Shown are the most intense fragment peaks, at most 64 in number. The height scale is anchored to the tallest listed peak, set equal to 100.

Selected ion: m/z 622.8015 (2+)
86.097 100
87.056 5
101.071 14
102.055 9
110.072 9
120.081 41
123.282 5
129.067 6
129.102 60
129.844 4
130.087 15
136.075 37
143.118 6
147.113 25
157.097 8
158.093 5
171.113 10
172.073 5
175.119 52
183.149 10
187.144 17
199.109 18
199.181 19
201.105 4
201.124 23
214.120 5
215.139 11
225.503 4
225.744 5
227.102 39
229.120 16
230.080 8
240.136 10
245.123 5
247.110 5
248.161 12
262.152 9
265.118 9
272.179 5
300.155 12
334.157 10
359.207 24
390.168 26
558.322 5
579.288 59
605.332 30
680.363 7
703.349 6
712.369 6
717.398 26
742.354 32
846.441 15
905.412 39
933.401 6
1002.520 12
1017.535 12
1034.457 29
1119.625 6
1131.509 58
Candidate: IPEYYPYGSR (99%)
Theoretical neutral mass: 1243.5873 Da
Explained intensity: 49%
Backbone bonds with an ion: 7 of 9
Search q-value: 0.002
Measured neutral mass: 1243.588 Da
Stretches of unproven order: P6-G8
Labelled peaks: 86.097 imm(L/I); 102.055 imm(E); 136.075 imm(Y); 158.093 y1-NH3; 175.119 y1; 183.149 a2; 199.109 int(PE-CO); 227.102 int(PE); 245.123 y2-NH3; 262.152 y2; 390.168 int(PEY); 579.288 y5; 742.354 y6; 905.412 y7; 1034.457 y8; 1131.509 y9

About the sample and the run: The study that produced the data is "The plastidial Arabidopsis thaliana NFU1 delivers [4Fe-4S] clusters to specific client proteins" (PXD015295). Species: Arabidopsis thaliana. The sample was digested using trypsin. Tandem mass spectra were obtained on Q Exactive. Fragments with a clear isotope pattern were recalculated as singly charged ions.